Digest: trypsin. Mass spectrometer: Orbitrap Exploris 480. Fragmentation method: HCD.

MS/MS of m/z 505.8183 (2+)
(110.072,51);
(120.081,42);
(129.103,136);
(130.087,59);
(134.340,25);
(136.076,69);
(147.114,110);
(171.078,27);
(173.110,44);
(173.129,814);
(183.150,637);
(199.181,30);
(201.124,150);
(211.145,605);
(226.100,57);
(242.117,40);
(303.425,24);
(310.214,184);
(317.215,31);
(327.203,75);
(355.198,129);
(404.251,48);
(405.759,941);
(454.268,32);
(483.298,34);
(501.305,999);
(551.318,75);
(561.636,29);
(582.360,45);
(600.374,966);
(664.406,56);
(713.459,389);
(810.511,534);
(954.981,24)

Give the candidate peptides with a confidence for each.
SLPIVPSGIK, confident

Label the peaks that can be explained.
- y5, 501.305
- y6, 600.374
- y8^2, 405.759
- a2, 173.129
- internal LP-CO, 183.150
- internal LP, 211.145
- y8, 810.511
- y7, 713.459
- internal PIV, 310.214
- b2, 201.124
- y1-H2O, 129.103
- internal PSGI, 355.198
- y1, 147.114
- internal PIVPSG, 551.318
- y1-NH3, 130.087
- y4, 404.251
- y6-H2O, 582.360
- y5-H2O, 483.298

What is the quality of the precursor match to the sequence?
The computed m/z is 505.8159; the error is therefore +4.8 ppm.

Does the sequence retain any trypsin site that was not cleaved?
It has none.

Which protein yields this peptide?
Lumican (LUM, A0A803SSI0, Anolis carolinensis), residues 100 to 109 (not unique: other genes encoding it, 1).

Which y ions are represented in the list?
y1, y4, y5, y6, y7 and y8.